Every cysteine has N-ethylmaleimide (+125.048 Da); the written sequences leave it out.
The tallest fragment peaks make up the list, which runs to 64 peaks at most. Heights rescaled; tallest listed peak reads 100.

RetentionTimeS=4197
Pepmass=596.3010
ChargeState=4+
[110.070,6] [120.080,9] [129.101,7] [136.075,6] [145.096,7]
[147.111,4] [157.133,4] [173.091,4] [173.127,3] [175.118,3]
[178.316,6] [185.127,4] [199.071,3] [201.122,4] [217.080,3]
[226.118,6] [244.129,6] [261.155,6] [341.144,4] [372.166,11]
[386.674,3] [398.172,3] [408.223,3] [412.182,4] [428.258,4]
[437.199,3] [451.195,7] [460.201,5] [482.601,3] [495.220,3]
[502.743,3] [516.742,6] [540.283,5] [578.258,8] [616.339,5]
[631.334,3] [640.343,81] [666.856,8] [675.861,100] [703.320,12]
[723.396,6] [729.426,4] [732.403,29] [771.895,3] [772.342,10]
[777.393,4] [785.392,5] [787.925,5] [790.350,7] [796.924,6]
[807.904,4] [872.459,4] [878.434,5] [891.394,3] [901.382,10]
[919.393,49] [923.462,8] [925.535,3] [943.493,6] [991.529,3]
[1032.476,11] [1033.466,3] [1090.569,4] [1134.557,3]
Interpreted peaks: 110.070 -> Imm-H, 120.080 -> Imm-F, 129.101 -> y1-H2O, 136.075 -> Imm-Y, 147.111 -> y1, 157.133 -> int(LA-CO), 173.127 -> int(SL-CO), 185.127 -> int(LA), 199.071 -> int(SE-H2O), 201.122 -> int(SL), 217.080 -> int(SE), 244.129 -> y2-NH3, 261.155 -> y2, 372.166 -> b3, 386.674 -> b7-H2O++, 408.223 -> y3, 428.258 -> int(ASLR), 451.195 -> b8-H2O++, 460.201 -> b8++, 516.742 -> b9++, 540.283 -> y9++, 631.334 -> y11-H2O++, 640.343 -> y11++, 666.856 -> y12-H2O++, 675.861 -> y12++, 703.320 -> b6, 723.396 -> y13-H2O++, 732.403 -> y13++, 772.342 -> b7-H2O, 787.925 -> y14-H2O++, 790.350 -> b7, 796.924 -> y14++, 891.394 -> a8, 901.382 -> b8-H2O, 919.393 -> b8, 923.462 -> y8, 1032.476 -> b9
ID: YAHPYASELASLRPPSSFFNK
Estimated probability: 0.99
Not ruled out: none close
Mods: none; Formula: C111H160N28O31; Calculated monoisotopic mass: 2381.1804 Da; Matched intensity: 80%; Bond coverage: 11 of 20; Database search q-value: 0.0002

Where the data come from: The study covers Yarrowia lipolytica and Rhodotorula toruloides. Sample details: strain: IFO0880; material: cells; method: label-free data-dependent acquisition, Orbitrap Fusion Lumos. The digestion used trypsin. The technique used to fragment the peptides was HCD.